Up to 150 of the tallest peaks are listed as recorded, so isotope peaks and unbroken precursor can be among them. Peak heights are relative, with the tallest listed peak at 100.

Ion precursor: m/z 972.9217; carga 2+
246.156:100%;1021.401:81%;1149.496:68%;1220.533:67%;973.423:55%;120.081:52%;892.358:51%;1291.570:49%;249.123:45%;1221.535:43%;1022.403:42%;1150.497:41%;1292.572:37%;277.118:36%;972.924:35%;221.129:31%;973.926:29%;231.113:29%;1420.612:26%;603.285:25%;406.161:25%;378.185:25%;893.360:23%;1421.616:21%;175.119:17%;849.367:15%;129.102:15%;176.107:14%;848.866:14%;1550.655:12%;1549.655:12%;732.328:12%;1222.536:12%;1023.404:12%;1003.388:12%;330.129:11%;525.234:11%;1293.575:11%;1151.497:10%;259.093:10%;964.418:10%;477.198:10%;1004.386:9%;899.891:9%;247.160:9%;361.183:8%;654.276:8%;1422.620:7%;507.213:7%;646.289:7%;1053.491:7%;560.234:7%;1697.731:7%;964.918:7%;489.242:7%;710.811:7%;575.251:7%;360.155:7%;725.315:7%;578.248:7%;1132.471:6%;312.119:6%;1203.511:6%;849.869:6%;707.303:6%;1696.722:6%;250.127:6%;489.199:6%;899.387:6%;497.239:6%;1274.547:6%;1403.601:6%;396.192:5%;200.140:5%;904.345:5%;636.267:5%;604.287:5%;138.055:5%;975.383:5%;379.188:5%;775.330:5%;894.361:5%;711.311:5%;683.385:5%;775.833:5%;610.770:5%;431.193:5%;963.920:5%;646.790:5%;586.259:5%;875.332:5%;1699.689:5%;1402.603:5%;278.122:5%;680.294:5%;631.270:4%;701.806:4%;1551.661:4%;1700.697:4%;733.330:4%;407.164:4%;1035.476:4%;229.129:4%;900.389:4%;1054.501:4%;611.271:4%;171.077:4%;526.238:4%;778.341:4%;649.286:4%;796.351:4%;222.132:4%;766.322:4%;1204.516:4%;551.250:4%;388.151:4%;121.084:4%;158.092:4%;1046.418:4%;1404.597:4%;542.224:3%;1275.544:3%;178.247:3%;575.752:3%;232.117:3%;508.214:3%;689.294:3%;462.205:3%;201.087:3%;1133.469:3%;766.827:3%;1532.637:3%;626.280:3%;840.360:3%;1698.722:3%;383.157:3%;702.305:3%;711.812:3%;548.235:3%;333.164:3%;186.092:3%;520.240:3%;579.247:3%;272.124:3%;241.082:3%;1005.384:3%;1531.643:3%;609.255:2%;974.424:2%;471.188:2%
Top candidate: FTFEEAAKEC[+57.0215]ENQDAR
Confidence: 99%
Formula: C81H121N23O31S; Monoisotopic mass: 1943.8320 Da; Precursor error: -1.6 ppm; Cleavages seen: 15 of 15; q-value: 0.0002; Organism: Homo sapiens; Precursor neutral mass: 1943.829 Da; Residues whose order the peaks leave open: none
Ions assigned:
- 120.08: imm F
- 121.08: imm F isotope
- 158.09: y1-NH3
- 175.12: y1
- 200.14: int AK
- 201.09: int EA
- 221.13: a2
- 222.13: a2 isotope
- 229.13: y2-NH3
- 231.11: b2-H2O
- 232.12: b2-H2O isotope
- 241.08: int EE-H2O
- 246.16: y2
- 247.16: y2 isotope
- 249.12: b2
- 250.13: b2 isotope
- 259.09: int EE
- 272.12: int EAA
- 277.12: int FE
- 278.12: int FE isotope
- 312.12: int EEA-H2O
- 330.13: int EEA
- 361.18: y3
- 378.19: b3-H2O
- 379.19: b3-H2O isotope
- 388.15: int FEE-H2O
- 396.19: b3
- 406.16: int FEE
- 407.16: int FEE isotope
- 477.20: int FEEA
- 489.24: y4
- 497.24: a4
- 507.21: int TFEE
- 508.21: int TFEE isotope
- 525.23: b4
- 526.24: b4 isotope
- 575.25: y9++
- 575.75: y9++ isotope
- 586.26: y5-NH3
- 603.29: y5
- 604.29: y5 isotope
- 610.77: y10++
- 611.27: y10++ isotope
- 626.28: a5
- 636.27: b5-H2O
- 646.29: y11++
- 646.79: y11++ isotope
- 654.28: b5
- 701.81: y12-H2O++
- 702.31: y12-H2O++ isotope
- 707.30: b6-H2O
- 710.81: y12++
- 711.31: y12++ isotope
- 711.81: y12++ 2nd isotope
- 725.32: b6
- 732.33: y6
- 733.33: y6 isotope
- 766.32: y13-H2O++
- 766.83: y13-H2O++ isotope
- 775.33: y13++
- 775.83: y13++ isotope
- 778.34: b7-H2O
- 796.35: b7
- 848.87: y14++
- 849.37: y14++ isotope
- 849.87: y14++ 2nd isotope
- 875.33: y7-NH3
- 892.36: y7
- 893.36: y7 isotope
- 894.36: y7 2nd isotope
- 899.39: y15++
- 899.89: y15++ isotope
- 900.39: y15++ 2nd isotope
- 963.92: prec-H2O++
- 964.42: prec-NH3++
- 964.92: prec-NH3++ isotope
- 972.92: prec++
- 973.42: prec++ isotope
- 973.93: prec++ 2nd isotope
- 974.42: prec++ 3rd isotope
- 1003.39: y8-H2O
- 1004.39: y8-H2O isotope
- 1005.38: y8-H2O 2nd isotope
- 1021.40: y8
- 1022.40: y8 isotope
- 1023.40: y8 2nd isotope
- 1035.48: b9-H2O
- 1053.49: b9
- 1054.50: b9 isotope
- 1132.47: y9-NH3
- 1133.47: y9-NH3 isotope
- 1149.50: y9
- 1150.50: y9 isotope
- 1151.50: y9 2nd isotope
- 1203.51: y10-NH3
- 1204.52: y10-NH3 isotope
- 1220.53: y10
- 1221.54: y10 isotope
- 1222.54: y10 2nd isotope
- 1274.55: y11-NH3
- 1275.54: y11-NH3 isotope
- 1291.57: y11
- 1292.57: y11 isotope
- 1293.58: y11 2nd isotope
- 1402.60: y12-H2O
- 1403.60: y12-H2O isotope
- 1404.60: y12-H2O 2nd isotope
- 1420.61: y12
- 1421.62: y12 isotope
- 1422.62: y12 2nd isotope
- 1531.64: y13-H2O
- 1532.64: y13-NH3
- 1549.66: y13
- 1550.66: y13 isotope
- 1551.66: y13 2nd isotope
- 1696.72: y14
- 1697.73: y14 isotope
- 1698.72: y14 2nd isotope
- 1699.69: b14
- 1700.70: b14 isotope

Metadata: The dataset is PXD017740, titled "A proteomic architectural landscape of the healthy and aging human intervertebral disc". The sample originates from Homo sapiens. Recorded for this sample: material: intervertebral disc; extract: 4M guanidine hydrochloride extract, tryptic peptides; fraction: high pH reversed-phase fraction 2. Proteolytic enzyme: trypsin. Precursors were fragmented using HCD; instrument: Orbitrap Fusion Lumos.